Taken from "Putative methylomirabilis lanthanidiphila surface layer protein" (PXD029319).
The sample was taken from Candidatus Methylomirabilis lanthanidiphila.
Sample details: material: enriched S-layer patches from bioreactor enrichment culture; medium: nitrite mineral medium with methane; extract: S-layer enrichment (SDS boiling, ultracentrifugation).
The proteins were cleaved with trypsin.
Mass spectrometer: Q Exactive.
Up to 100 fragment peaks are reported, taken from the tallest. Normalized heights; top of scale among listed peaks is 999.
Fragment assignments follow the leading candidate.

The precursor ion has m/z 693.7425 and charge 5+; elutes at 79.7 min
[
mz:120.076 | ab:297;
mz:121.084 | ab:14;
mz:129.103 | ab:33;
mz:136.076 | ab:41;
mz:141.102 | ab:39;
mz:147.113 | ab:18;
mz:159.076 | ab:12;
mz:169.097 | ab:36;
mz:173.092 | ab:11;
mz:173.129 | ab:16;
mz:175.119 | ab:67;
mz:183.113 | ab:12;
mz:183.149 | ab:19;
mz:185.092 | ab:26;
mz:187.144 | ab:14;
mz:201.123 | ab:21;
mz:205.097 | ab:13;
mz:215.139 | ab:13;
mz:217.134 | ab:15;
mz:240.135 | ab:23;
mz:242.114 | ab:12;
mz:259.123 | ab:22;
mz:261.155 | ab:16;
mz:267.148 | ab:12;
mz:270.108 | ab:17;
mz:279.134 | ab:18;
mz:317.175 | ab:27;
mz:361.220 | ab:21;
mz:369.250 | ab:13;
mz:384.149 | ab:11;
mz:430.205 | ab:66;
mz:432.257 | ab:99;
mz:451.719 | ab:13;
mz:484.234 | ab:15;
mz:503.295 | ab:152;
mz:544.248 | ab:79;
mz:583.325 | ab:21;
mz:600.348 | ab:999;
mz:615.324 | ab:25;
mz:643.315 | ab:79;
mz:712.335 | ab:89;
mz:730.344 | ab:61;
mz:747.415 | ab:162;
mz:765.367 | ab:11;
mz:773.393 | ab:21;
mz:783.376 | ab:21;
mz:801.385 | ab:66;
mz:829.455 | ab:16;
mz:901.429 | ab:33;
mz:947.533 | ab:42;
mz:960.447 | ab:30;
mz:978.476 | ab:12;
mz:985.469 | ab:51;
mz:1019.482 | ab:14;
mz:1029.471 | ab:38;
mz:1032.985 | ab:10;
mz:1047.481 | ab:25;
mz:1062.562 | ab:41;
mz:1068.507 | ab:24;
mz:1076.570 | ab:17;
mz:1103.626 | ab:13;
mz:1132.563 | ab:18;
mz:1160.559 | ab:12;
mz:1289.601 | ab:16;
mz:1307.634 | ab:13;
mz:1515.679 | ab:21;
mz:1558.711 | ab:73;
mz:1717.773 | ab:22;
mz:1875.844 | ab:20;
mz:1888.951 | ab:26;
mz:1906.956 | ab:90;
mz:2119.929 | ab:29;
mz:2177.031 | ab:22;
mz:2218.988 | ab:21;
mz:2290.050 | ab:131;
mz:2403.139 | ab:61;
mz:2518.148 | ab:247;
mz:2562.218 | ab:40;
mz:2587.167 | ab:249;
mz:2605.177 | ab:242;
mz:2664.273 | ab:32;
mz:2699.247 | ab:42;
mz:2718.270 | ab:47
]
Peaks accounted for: none made
Candidate: unassigned
Measured neutral mass: 3463.676 Da